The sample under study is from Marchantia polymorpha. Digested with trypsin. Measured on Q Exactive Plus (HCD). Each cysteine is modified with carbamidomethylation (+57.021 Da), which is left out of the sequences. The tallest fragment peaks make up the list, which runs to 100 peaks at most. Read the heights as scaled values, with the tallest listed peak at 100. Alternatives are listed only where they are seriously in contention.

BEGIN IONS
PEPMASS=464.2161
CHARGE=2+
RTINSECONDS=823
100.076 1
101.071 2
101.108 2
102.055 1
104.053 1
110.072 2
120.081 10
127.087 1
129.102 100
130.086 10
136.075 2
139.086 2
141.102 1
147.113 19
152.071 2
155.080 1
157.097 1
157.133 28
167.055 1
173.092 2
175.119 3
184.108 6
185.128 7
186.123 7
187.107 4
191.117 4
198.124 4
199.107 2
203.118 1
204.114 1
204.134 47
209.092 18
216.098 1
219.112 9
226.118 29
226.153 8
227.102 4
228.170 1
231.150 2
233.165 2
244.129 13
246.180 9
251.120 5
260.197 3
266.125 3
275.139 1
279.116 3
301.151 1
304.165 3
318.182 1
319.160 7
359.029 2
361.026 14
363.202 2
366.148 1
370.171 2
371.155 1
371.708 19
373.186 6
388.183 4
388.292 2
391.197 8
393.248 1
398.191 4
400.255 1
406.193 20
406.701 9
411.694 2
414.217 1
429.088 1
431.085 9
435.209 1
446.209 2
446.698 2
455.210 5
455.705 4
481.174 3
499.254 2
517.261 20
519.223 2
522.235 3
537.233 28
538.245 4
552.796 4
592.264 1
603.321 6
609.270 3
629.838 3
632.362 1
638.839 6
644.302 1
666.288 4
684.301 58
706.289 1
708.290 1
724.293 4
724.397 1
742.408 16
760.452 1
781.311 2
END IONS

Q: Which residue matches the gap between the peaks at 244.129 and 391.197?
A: It works out to 147.068, which fits phenylalanine (F) (residue mass 147.068).

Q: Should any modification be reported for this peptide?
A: None.

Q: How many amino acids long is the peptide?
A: Peptide length = 8 residues.

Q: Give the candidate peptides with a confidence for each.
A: DKFMSDGK, probability 99%

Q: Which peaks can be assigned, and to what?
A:
101.108 → immonium K
104.053 → immonium M
120.081 → immonium F
129.102 → y1-H2O+
130.086 → y1-NH3+
147.113 → y1+
186.123 → y2-H2O+
187.107 → y2-NH3+
204.134 → y2+
226.118 → b2-H2O+
227.102 → b2-NH3+
244.129 → b2+
251.120 → int. FM-CO
279.116 → int. FM
301.151 → y3-H2O+
319.160 → y3+
363.202 → a3+
366.148 → int. FMS
373.186 → b3-H2O+
388.183 → y4-H2O+
391.197 → b3+
398.191 → y7-NH3++
406.193 → y4+
406.701 → y7++
455.210 → precursor-H2O++
455.705 → precursor-NH3++
481.174 → int. FMSD
519.223 → y5-H2O+
522.235 → b4+
537.233 → y5+
609.270 → b5+
666.288 → y6-H2O+
684.301 → y6+
706.289 → b6-H2O+
724.293 → b6+
781.311 → b7+

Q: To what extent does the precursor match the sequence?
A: Theoretical m/z = 464.2157, thus error = +0.9 ppm.

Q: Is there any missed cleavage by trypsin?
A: It contains 1, located after K2.

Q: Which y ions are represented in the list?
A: y1, y2, y3, y4, y5, y6 and y7.